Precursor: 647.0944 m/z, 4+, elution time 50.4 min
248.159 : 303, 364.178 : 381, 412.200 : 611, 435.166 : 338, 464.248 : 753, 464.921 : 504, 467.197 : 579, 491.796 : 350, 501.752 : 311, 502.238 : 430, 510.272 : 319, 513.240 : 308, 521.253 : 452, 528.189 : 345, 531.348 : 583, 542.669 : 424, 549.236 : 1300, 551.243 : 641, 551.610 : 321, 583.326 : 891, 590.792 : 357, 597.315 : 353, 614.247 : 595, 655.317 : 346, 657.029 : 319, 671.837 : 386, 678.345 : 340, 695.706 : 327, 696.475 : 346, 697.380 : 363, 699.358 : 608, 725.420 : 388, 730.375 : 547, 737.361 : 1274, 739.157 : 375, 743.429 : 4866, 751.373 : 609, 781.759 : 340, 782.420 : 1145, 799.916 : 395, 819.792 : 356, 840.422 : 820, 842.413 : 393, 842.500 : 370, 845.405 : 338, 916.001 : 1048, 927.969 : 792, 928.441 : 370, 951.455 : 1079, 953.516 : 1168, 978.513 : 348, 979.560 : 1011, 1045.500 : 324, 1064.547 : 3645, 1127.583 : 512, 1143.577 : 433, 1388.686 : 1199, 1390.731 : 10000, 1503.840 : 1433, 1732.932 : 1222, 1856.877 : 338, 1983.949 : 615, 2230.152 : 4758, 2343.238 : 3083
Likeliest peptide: ELLFDHVDILPENAHVPDGLLTK (90%)
Mods: none
Molecular formula: C118H185N29O36
Calculated monoisotopic mass: 2584.3537 Da
Mass error: -2.0 ppm
Backbone bonds with an ion: 9 of 22
Order not fixed by the main ion series: E1-L2, F4-H6, V7-L10, P11-A14, P17-D18, G19-L21, T22-K23
What each peak is:
ion	m/z
y2	248.16
y13+++	464.25
y5	531.35
y7-H2O	725.42
b6-H2O	737.36
y7	743.43
y21+++	781.76
y8	842.50
y17++	916.00
b8-H2O	951.46
y9	979.56
b9-H2O	1064.55
y13	1390.73
y20	2230.15
y21	2343.24

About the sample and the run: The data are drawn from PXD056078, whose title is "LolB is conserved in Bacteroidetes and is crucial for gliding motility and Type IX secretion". Taxon: Flavobacterium johnsoniae. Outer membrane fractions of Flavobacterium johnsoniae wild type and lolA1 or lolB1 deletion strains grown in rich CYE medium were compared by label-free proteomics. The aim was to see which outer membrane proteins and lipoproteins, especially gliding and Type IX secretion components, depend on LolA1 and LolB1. Digestion enzyme: trypsin. The peptides were measured on timsTOF Pro.